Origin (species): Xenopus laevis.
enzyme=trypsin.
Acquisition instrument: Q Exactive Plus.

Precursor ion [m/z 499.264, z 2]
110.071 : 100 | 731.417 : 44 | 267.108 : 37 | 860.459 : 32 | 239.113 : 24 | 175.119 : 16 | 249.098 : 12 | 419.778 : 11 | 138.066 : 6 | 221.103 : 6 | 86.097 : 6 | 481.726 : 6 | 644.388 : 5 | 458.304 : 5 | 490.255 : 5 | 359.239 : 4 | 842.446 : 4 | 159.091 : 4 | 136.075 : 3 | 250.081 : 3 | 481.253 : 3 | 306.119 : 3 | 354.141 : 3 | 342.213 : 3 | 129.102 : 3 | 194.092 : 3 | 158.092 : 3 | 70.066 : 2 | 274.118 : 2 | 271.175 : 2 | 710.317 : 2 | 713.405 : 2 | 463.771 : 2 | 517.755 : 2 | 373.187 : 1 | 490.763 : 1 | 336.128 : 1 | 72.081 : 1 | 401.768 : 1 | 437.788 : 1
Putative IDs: {"HESWVALR": "99%"}
Mods: none
Chemical formula: C45H68N14O12
Monoisotopic mass: 996.5141 Da
Matched intensity: 85%
Bonds covered: 7 of 7
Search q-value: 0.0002
Source protein: Programmed cell death protein 2-like (pdcd2l.L, A0A1L8GKN8)
Observed mass: 996.513 Da
Peak assignments: 72.081 -> immonium V | 86.097 -> immonium L/I | 110.071 -> immonium H | 158.092 -> y_1-NH3 | 159.091 -> immonium W | 175.119 -> y_1 | 239.113 -> a_2 | 249.098 -> b_2-H2O | 267.108 -> b_2 | 271.175 -> y_2-NH3 | 274.118 -> int(SW) | 336.128 -> b_3-H2O | 342.213 -> y_3-NH3 | 354.141 -> b_3 | 359.239 -> y_3 | 373.187 -> int(SWV) | 458.304 -> y_4 | 490.255 -> parent-H2O 2+ | 644.388 -> y_5 | 710.317 -> b_6 | 713.405 -> y_6-H2O | 731.417 -> y_6 | 842.446 -> y_7-H2O | 860.459 -> y_7